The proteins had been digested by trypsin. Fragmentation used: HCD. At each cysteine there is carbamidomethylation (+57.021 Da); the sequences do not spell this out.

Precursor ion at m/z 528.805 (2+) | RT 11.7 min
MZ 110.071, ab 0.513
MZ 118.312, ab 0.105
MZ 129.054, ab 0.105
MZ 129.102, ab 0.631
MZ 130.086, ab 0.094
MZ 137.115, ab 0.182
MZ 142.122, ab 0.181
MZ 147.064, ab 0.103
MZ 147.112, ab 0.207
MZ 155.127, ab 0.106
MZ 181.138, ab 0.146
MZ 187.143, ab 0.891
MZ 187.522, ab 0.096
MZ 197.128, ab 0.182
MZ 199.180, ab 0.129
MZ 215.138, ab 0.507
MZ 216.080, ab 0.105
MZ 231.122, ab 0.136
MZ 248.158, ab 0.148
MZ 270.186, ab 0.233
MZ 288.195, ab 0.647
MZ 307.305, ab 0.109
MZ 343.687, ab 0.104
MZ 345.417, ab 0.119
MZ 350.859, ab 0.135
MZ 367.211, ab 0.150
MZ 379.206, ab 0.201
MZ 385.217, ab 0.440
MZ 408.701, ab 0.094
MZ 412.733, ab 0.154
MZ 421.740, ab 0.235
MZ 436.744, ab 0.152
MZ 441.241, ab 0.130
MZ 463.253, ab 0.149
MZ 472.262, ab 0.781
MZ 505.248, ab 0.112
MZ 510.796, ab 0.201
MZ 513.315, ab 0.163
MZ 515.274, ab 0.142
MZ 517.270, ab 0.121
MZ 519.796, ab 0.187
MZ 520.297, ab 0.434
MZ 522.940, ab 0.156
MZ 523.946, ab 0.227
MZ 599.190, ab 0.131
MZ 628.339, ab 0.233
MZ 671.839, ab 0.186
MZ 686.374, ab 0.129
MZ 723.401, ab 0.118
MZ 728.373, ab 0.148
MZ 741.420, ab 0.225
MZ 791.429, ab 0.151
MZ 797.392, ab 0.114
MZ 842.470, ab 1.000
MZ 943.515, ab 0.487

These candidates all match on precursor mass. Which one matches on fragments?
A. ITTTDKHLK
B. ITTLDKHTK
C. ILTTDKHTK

(B)

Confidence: confident
Ion assignments:
m/z 110.071: imm. H
m/z 129.102: y1-18
m/z 130.086: y1-17
m/z 147.112: y1
m/z 187.143: a2
m/z 197.128: b2-18
m/z 215.138: b2
m/z 248.158: y2
m/z 288.195: a3
m/z 367.211: y3-18
m/z 385.217: y3
m/z 412.733: y7-18(2+)
m/z 421.740: y7(2+)
m/z 463.253: y8-18(2+)
m/z 472.262: y8(2+)
m/z 513.315: y4
m/z 519.796: precursor-18(2+)
m/z 520.297: precursor-17(2+)
m/z 628.339: y5
m/z 741.420: y6
m/z 791.429: b7-18
m/z 842.470: y7
m/z 943.515: y8